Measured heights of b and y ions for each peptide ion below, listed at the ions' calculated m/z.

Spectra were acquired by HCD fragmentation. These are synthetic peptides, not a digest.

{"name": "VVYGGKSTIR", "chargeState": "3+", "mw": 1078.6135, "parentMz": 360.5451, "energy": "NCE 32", "mzs": [175.119,199.144,288.203,302.692,331.203,359.714,389.251,419.229,441.246,476.283,490.780,604.378,661.399,718.421,881.484], "intensities": [38,12,7,9,13,59,19,2,43,100,3,11,27,99,11], "ann": ["y1+","b2+","y2+","y5++","y6++","y7++","y3+","b4+","y8++","y4+","y9++","y5+","y6+","y7+","y8+"]}

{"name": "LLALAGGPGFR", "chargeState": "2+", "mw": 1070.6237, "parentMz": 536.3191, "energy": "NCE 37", "mzs": [175.119,227.175,298.213,331.174,476.262,533.283,590.305,661.342,774.426,845.463,958.547], "intensities": [9,72,50,2,8,13,70,96,43,100,8], "ann": ["y1+","b2+","b3+","y7++","y4+","y5+","y6+","y7+","y8+","y9+","y10+"]}

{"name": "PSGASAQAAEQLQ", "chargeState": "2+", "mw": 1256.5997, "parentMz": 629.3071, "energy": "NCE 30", "mzs": [147.076,185.092,242.114,260.160,313.151,388.219,400.183,471.220,517.262,588.299,599.278,659.336,670.315,741.353,787.394,870.395,998.454,1111.538], "intensities": [100,3,3,43,12,4,14,11,3,4,23,3,24,19,4,15,27,10], "ann": ["y1+","b2+","b3+","y2+","b4+","y3+","b5+","b6+","y4+","y5+","b7+","y6+","b8+","b9+","y7+","b10+","b11+","b12+"]}

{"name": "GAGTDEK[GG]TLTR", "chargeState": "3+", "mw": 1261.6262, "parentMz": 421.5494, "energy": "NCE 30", "mzs": [129.066,175.119,186.087,276.167,366.722,389.251,431.243,488.757,490.298,539.280,567.791,732.436,861.479,976.506], "intensities": [42,28,7,44,10,43,6,13,100,17,15,27,17,18], "ann": ["b2+","y1+","b3+","y2+","y5++","y3+","y6++","y7++","y4+","y8++","y9++","y5+","y6+","y7+"]}

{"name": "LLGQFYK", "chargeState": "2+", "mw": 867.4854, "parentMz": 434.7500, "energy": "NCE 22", "mzs": [147.113,227.175,310.176,378.208,457.245,585.303,642.325,755.409], "intensities": [2,23,3,3,3,1,100,25], "ann": ["y1+","b2+","y2+","y6++","y3+","y4+","y5+","y6+"]}

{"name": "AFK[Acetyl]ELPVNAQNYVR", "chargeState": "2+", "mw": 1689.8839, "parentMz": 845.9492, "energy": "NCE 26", "mzs": [175.119,219.113,274.187,389.218,437.251,518.261,530.780,551.294,587.322,631.345,679.352,728.398,736.896,750.389,827.466,864.432,963.501,1060.553,1173.637,1302.680,1472.786], "intensities": [3,2,2,26,2,27,3,3,5,13,3,2,3,4,1,8,3,100,16,15,1], "ann": ["y1+","b2+","y2+","b3+","y3+","b4+","y9++","y4+","y10++","b5+","y5+","b6+","y12++","y6+","b7+","y7+","y8+","y9+","y10+","y11+","y12+"]}

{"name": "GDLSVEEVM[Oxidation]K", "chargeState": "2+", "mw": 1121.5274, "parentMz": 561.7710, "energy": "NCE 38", "mzs": [147.113,173.056,286.140,294.148,373.172,393.217,522.259,651.302,750.370,837.402,950.486], "intensities": [19,26,20,100,16,42,28,51,32,49,3], "ann": ["y1+","b2+","b3+","y2+","b4+","y3+","y4+","y5+","y6+","y7+","y8+"]}

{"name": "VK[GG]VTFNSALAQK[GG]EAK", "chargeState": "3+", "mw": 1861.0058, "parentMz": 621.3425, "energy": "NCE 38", "mzs": [147.113,218.150,342.214,345.203,347.193,359.198,394.717,402.224,441.282,445.740,451.259,542.330,573.319,587.315,589.330,689.398,717.389,758.418,788.426,803.441,890.473,901.510,961.510,972.547,1059.579,1173.622], "intensities": [17,23,29,2,17,2,4,11,22,16,3,23,1,1,63,39,32,2,100,18,12,52,13,12,10,3], "ann": ["y1+","y2+","b2+","b5++","y3+","y5++","y6++","b6++","b3+","b7++","y7++","b4+","b10++","y10++","y4+","b5+","y5+","b12++","y6+","b6+","b7+","y7+","b8+","y8+","y9+","y10+"]}

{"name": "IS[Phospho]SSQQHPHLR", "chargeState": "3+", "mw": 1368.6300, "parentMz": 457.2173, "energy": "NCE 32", "mzs": [175.119,261.661,281.090,288.203,330.190,425.262,458.249,501.765,522.315,545.281,628.780,659.374,787.432,915.491], "intensities": [13,7,2,7,5,8,3,12,100,8,2,28,11,3], "ann": ["y1+","y4++","b2+","y2+","y5++","y3+","y7++","y8++","y4+","y9++","y10++","y5+","y6+","y7+"]}

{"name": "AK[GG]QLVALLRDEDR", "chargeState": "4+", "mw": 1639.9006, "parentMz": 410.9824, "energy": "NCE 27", "mzs": [175.119,221.624,278.166,290.146,314.182,402.204,419.188,442.241,443.249,458.746,494.265,543.799,555.325,600.341,654.393,664.370], "intensities": [9,1,1,5,6,9,2,17,4,21,100,42,19,14,2,4], "ann": ["y1+","b3++","b4++","y2+","b2+","y6++","y3+","b3+","y11+++","y7++","y8++","y9++","b4+","y10++","b5+","y11++"]}

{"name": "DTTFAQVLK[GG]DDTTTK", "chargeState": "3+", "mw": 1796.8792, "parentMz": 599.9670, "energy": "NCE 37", "mzs": [147.113,175.108,217.082,248.160,318.130,349.208,450.256,461.727,518.269,565.283,567.804,667.352,680.310,922.448,1035.532,1134.600,1262.659,1333.696], "intensities": [29,4,31,31,4,18,37,8,14,42,7,4,100,93,83,48,6,9], "ann": ["y1+","y3++","b2+","y2+","b3+","y3+","y4+","y7++","y8++","y5+","y9++","y11++","y6+","y7+","y8+","y9+","y10+","y11+"]}

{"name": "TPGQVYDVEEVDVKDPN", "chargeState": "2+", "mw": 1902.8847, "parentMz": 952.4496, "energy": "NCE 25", "mzs": [133.061,199.108,230.114,256.129,345.140,384.188,458.225,473.235,483.256,572.304,646.320,687.331,761.346,786.399,837.896,853.399,860.415,886.423,901.926,915.442,989.457,1044.484,1118.500,1143.553,1217.568,1258.580,1332.595,1421.643,1431.664,1559.759,1674.786,1705.792], "intensities": [2,8,87,3,37,25,9,42,31,28,9,23,15,10,100,4,15,8,11,10,11,14,11,7,12,9,18,13,10,4,14,2], "ann": ["y1+","b2+","y2+","b3+","y3+","b4+","y8++","y4+","b5+","y5+","b6+","y6+","b7+","y7+","b15++","y15++","b8+","b16++","y16++","y8+","b9+","y9+","b10+","y10+","b11+","y11+","b12+","y12+","b13+","b14+","b15+","y15+"]}

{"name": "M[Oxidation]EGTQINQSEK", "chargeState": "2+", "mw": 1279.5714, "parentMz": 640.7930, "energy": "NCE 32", "mzs": [147.113,276.155,277.085,334.107,363.187,423.719,435.154,491.246,567.275,605.289,676.297,718.373,790.340,846.432,918.399,947.479,1004.501,1133.543], "intensities": [22,13,60,20,45,1,10,21,1,98,7,73,3,39,2,32,100,18], "ann": ["y1+","y2+","b2+","b3+","y3+","y7++","b4+","y4+","y10++","y5+","b6+","y6+","b7+","y7+","b8+","y8+","y9+","y10+"]}